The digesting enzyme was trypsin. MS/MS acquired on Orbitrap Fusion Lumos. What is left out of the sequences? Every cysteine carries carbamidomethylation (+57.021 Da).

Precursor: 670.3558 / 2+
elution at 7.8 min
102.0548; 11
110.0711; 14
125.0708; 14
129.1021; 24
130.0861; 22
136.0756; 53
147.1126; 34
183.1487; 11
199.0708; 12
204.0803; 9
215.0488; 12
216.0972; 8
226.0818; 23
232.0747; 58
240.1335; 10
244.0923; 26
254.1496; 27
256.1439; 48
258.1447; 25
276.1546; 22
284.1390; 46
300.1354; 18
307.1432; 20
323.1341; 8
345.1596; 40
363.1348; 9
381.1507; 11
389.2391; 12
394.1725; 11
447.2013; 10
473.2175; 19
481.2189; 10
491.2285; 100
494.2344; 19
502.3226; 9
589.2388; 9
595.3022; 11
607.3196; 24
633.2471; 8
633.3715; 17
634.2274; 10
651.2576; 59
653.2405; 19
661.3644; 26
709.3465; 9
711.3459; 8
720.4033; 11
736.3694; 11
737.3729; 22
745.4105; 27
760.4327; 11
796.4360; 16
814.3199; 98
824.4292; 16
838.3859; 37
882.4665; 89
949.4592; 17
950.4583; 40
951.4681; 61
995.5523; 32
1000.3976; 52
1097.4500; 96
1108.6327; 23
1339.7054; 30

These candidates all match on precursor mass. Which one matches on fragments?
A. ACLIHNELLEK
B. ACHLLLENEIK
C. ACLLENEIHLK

A.

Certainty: 99%
Annotation: y7 (882.4665), b8 (951.4681), b2 (232.0747), b3 (345.1596), b7 (838.3859), y1 (147.1126), y8 (995.5523), precursor (1339.7054), y6 (745.4105), y2-H2O (258.1447), y1-H2O (129.1021), y9 (1108.6327), y2 (276.1546), y1-NH3 (130.0861), internal-IHNE (494.2344), H immonium (110.0711), y3 (389.2391), internal-HNE (381.1507), b5 (595.3022), E immonium (102.0548), a2 (204.0803), y4 (502.3226), b6 (709.3465)